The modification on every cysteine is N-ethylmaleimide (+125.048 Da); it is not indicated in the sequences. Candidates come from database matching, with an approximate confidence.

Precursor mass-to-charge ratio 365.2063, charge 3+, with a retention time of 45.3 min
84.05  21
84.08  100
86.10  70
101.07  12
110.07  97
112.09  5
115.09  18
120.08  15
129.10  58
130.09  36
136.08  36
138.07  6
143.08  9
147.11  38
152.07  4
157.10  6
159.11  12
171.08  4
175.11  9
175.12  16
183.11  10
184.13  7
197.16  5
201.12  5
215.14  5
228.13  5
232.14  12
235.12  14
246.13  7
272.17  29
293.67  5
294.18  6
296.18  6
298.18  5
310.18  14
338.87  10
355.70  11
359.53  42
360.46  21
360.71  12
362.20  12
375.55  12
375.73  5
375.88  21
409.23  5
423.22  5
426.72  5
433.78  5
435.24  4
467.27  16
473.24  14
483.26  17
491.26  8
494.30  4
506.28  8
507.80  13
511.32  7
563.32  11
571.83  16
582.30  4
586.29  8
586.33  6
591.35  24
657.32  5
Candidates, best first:
#1 KIEHLYYK [99%]
Chemical formula: C53H80N12O13
Calculated monoisotopic mass: 1092.5968 Da
Taxon: Drosophila melanogaster
Precursor neutral mass: 1092.597 Da
Order not fixed by the main ion series: none
Fragment ions: 84.05 = imm E-18 | 84.08 = imm K-17 | 86.10 = imm L/I | 110.07 = imm H | 129.10 = y1-18 | 130.09 = y1-17 | 136.08 = imm Y | 147.11 = y1 | 246.13 = b4-17^2 | 293.67 = y4^2 | 310.18 = y2 | 359.53 = prec-17^3 | 362.20 = y5^2 | 426.72 = y6^2 | 473.24 = y3 | 483.26 = y7^2 | 491.26 = b4-17 | 586.33 = y4

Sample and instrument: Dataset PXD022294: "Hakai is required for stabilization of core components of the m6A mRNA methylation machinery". The analysed material came from Drosophila melanogaster. The sample: strain: S2R+; material: cells; genotype: control knockdown (lacZ dsRNA). Protein cleavage by trypsin. MS instrument: Q Exactive Plus | fragmentation: HCD.